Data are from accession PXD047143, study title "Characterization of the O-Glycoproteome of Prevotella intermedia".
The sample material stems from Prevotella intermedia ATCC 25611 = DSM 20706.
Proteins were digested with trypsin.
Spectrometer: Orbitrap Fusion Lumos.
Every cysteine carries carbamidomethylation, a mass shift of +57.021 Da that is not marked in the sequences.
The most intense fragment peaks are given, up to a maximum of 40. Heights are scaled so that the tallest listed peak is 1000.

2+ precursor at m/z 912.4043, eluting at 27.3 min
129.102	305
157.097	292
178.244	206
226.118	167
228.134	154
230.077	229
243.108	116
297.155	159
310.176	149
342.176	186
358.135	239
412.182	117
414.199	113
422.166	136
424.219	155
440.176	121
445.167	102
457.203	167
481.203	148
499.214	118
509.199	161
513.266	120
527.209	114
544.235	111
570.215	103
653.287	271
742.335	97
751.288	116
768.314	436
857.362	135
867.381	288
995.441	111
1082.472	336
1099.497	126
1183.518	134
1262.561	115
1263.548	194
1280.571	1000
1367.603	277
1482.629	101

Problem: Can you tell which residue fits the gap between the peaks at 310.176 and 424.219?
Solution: The step is 114.043; asparagine (N) has residue mass 114.043 and matches it.

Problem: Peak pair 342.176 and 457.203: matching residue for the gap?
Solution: Between the peaks lies a gap of 115.027, matching aspartate (D), for which the residue mass is 115.027.

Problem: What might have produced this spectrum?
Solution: VGANDSPTSQVDNDNKY
Match probability: 0.99

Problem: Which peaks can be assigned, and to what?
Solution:
a2	129.102
b2	157.097
b3	228.134
ND internal	230.077
GAN internal	243.108
y2	310.176
b4	342.176
GAND internal	358.135
PTSQ internal	414.199
y3	424.219
b5-NH3	440.176
b5	457.203
PTSQV internal	513.266
b6-NH3	527.209
b6	544.235
y5	653.287
b8	742.335
y6-NH3	751.288
y6	768.314
y7	867.381
y8	995.441
y9	1082.472
y10	1183.518
y11-H2O	1262.561
y11-NH3	1263.548
y11	1280.571
y12	1367.603
y13	1482.629

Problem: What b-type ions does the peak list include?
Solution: b2, b3, b4, b5, b6 and b8.